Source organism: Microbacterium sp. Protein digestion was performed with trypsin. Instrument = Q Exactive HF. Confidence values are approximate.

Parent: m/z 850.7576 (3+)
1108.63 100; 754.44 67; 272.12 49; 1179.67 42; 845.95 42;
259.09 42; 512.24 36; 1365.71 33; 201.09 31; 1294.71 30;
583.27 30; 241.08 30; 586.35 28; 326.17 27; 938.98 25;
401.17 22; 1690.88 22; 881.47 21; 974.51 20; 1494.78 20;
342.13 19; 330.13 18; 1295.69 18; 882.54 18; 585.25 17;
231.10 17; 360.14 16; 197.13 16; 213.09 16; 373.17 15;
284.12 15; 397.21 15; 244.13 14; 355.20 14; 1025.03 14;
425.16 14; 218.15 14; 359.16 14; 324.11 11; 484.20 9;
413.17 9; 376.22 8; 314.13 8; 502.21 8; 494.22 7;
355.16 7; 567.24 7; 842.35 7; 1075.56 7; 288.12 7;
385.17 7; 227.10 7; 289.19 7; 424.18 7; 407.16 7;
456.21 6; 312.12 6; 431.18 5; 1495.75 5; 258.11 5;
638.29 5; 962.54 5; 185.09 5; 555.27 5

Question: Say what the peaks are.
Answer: 218.15 [y2 +AK]; 289.19 [y3 +A]; 376.22 [y4 +S]; 586.35 [y6 +PL]; 754.44 [y8 +PA]; 882.54 [y9 +K]; 1108.63 [y11 +PE]; 1179.67 [y12 +A]; 1294.71 [y13 +D]; 1365.71 [y14 +A]; 1494.78 [y15 +E]; 1690.88 [y17 +PV]; 845.95 [y17++]; 881.47 [y18++ +A]; 938.98 [y19++ +D]; 974.51 [y20++ +A]; 1025.03 [y21++ +T]; 1075.56 [y22++ +T]; 272.12 [b3 +AAE]; 401.17 [b4 +E]; 502.21 [b5 +T]; 484.20 [b5-H2O]; 585.25 [b6-H2O]; 842.35 [b9-H2O]; 244.13 [a3]; 373.17 [a4]; 197.13 [internal PV]; 201.09 [internal AE]; 213.09 [internal ET-H2O]; 227.10 [internal PE]; 231.10 [internal ET]; 241.08 [internal EE-H2O]; 258.11 [internal ADA]; 259.09 [internal EE]; 284.12 [internal DAP]; 288.12 [internal TAD]; 312.12 [internal AEE-H2O]; 326.17 [internal PVE]; 330.13 [internal AEE]; 342.13 [internal EET-H2O]; 355.20 [internal PEK]; 359.16 [internal TADA]; 360.14 [internal EET]; 397.21 [internal APVE]; 413.17 [internal DAPE]; 431.18 [internal AEET]; 512.24 [internal PVEAD]; 583.27 [internal PVEADA]

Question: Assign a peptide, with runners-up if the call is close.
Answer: AAEETTADAPVEADAPEKPAPLSAAK 99%

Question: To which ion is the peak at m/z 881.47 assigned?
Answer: Identity of m/z 881.47: y18++ - the last 18 residues (APVEADAPEKPAPLSAAK), charge 2+.

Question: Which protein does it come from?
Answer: RNA polymerase sigma factor (NMQ05_08380, A0ACD4BAZ8, Microbacterium maritypicum), residues 14 to 39.

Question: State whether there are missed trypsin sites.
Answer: There are none.